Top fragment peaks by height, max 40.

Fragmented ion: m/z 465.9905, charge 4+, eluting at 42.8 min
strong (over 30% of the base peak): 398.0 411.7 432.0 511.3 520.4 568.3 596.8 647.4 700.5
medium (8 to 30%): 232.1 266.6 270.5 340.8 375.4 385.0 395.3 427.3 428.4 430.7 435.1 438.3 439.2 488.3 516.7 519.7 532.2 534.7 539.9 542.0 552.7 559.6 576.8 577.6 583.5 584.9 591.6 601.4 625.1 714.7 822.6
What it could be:
1. RIQGLTGNVQFDHYGR [0.99]
Modified residues: none | Chemical formula: C81H125N27O24 | Theoretical neutral mass: 1859.9391 Da | Precursor mass error: -3.3 ppm | Share of listed intensity explained: 47% | Backbone bonds with an ion: 7 of 15 | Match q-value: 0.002 | Measured neutral mass: 1859.933 Da | Termini: one end was not made by the enzyme | Order not fixed by the main ion series: R1-L5, G7-N8, V9-Q10, F11-D12, G15-R16
Ion assignments: 647.4 [y5 or y11^2] | 432.0 [y11^3] | 568.3 [b5 or y9^2] | 596.8 [y10^2] | 411.7 [b8-H2O^2] | 398.0 [b3 or y6^2] | 511.3 [y8^2] | 395.3 [y3] | 534.7 [b10^2] | 427.3 [a4] | 438.3 [b4-NH3] | 266.6 [y4^2] | 532.2 [y4] | 232.1 [y2]

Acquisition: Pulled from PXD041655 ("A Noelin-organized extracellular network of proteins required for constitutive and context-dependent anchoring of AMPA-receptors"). The study covers Mus musculus and Rattus norvegicus. Experimental condition: method: Orbitrap Elite, nanoLC-MS/MS, CID top-10, positive; genotype: wild type; treatment: affinity purification with anti-GluA1-4 antibody mix. The sample was digested using trypsin. MS/MS fragmentation: CID. Fragment m/z values are accurate only to about 0.5.